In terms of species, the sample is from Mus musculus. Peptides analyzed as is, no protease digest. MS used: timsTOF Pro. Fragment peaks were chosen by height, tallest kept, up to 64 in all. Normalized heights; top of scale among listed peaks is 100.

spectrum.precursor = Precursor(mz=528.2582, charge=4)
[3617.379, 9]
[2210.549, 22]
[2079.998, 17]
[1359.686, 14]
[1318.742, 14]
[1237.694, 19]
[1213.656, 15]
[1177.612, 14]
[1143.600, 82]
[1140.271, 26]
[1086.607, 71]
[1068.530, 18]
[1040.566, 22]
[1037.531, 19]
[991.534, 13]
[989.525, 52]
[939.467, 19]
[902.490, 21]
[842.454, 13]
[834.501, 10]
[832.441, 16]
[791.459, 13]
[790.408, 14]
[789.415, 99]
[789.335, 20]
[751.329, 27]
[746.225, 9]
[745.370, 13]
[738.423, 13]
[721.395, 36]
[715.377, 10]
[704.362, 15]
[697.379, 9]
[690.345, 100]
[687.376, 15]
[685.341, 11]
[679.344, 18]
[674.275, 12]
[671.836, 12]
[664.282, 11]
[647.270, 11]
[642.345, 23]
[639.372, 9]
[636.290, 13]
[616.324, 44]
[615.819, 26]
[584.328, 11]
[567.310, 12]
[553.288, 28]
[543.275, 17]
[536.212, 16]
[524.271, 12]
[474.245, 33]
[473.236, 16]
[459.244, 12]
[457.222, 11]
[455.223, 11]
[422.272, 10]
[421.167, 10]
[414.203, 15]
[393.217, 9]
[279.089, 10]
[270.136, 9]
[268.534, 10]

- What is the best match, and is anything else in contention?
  {"SKQEYDESGPSIVHRKCF": "99%"}

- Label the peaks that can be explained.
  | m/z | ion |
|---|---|
| 690.345 | y5 |
| 789.415 | y6 |
| 1143.600 | y10 |
| 1086.607 | y9 |
| 989.525 | y8 |
| 553.288 | y4 |
| 751.329 | b6 |
| 615.819 | y11++ |
| 902.490 | y7 |
| 473.236 | b4 |
| 1359.686 | y12 |
| 636.290 | b5 |
| 671.836 | y12-NH3++ |
| 455.223 | b4-H2O |
| 421.167 | int QEY |